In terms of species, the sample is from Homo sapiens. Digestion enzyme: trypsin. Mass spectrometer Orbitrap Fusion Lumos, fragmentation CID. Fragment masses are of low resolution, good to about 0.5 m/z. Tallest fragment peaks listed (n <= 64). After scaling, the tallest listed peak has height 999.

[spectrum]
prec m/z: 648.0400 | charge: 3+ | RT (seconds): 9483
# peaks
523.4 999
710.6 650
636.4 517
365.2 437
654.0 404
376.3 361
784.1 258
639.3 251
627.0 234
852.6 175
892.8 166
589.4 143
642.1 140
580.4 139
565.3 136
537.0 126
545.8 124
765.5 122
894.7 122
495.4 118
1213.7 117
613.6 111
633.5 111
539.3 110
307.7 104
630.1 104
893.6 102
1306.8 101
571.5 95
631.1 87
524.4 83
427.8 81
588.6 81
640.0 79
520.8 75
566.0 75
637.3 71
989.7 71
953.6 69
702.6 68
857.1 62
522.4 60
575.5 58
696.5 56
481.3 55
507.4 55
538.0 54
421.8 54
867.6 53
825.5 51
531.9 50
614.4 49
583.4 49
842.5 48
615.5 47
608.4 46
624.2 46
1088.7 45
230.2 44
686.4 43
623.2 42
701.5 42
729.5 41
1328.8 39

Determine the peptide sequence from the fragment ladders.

With m/z 648.0400 and charge 3+, the precursor has a neutral mass of 1941.098 Da.

In the y series, reading runs from the C-terminus and begins at water plus a proton (19.018):
y1 376.3: +357.3 = K(+229.16)
y2 523.4: +147.1 = F
y3 636.4: +113.0 = L/I
y4 765.5: +129.1 = E
y5 852.6: +87.1 = S
y6 953.6: +101.0 = T
y8 1213.7: +260.1 = tentatively E + M, or F + L/I, or L/I + M(+15.99), or P + Y, order unknown
y9 1328.8: +115.1 = D
From the final y ion to the full peptide (MH+): 613.3 = a gap (residues unknown)

Stepping through the b ions from the N-terminus, beginning from a proton (1.007):
b? 614.4: +613.4 = a gap (residues unknown)
b? 729.5: +115.1 = D
b? 842.5: +113.0 = L/I
b? 989.7: +147.2 = F
b? 1306.8: +317.1 = tentatively M + W, order unknown
MH+ - H2O - last b ion: 617.3 = a gap (residues unknown)

Result: [gap 613.4]DLFTSELFK[+229.1629], incomplete where a mass is shown. I and L are not distinguished.

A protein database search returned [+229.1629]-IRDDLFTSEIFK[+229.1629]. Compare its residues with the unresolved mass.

[+229.1629]-IRD weighs 613.375, for the gap of 613.4.
Its calculated mass is 1941.098 Da, and the precursor gives 1941.098.

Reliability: firm
Fragment assignments: 376.3 -> y1 +K[+229.1629]; 523.4 -> y2 +F; 636.4 -> y3 +I; 765.5 -> y4 +E; 852.6 -> y5 +S; 953.6 -> y6 +T; 1213.7 -> y8 +LF; 1328.8 -> y9 +D; 614.4 -> b3 +[+229.1629]-IRD; 307.7 -> b3(2+); 729.5 -> b4 +D; 365.2 -> b4(2+); 842.5 -> b5 +L; 421.8 -> b5(2+); 989.7 -> b6 +F; 495.4 -> b6(2+); 545.8 -> b7(2+) +T; 589.4 -> b8(2+) +S; 1306.8 -> b9 +E; 654.0 -> b9(2+); 710.6 -> b10(2+) +I; 784.1 -> b11(2+) +F; 825.5 -> b5-17; 537.0 -> b7-18(2+); 580.4 -> b8-18(2+); 642.1 -> p-18(3+); 524.4 -> y2 isotope; 637.3 -> y3 isotope